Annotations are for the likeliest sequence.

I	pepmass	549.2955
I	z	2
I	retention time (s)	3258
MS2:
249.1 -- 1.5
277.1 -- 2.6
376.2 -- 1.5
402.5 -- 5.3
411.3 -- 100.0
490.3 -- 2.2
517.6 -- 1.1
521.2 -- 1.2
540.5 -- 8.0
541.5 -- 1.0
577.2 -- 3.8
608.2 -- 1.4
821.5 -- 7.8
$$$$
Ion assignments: 376.2: y1; 490.3: y2; 577.2: y3; 821.5: y5; 411.3: y5 2+; 277.1: b2; 521.2: b4; 608.2: b5; 249.1: a2; 540.5: parent-H2O 2+
Putative peptide: FEPFSNK[TMT6plex]
Assignment confidence: 0.98
Precursor error: +0.8 ppm
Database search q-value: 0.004

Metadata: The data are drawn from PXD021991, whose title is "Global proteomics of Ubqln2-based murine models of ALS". Species listed for the study: Homo sapiens and Mus musculus. Sample details: material: hippocampus; tmt channels: Ubqln2 knockout and wild type littermates mixed; method: TMT10-plex SPS-MS3, Orbitrap Fusion; fraction: 4. The proteins were cleaved with trypsin. The spectra were recorded with CID fragmentation. The fragment scans are low resolution (about ±0.5 m/z).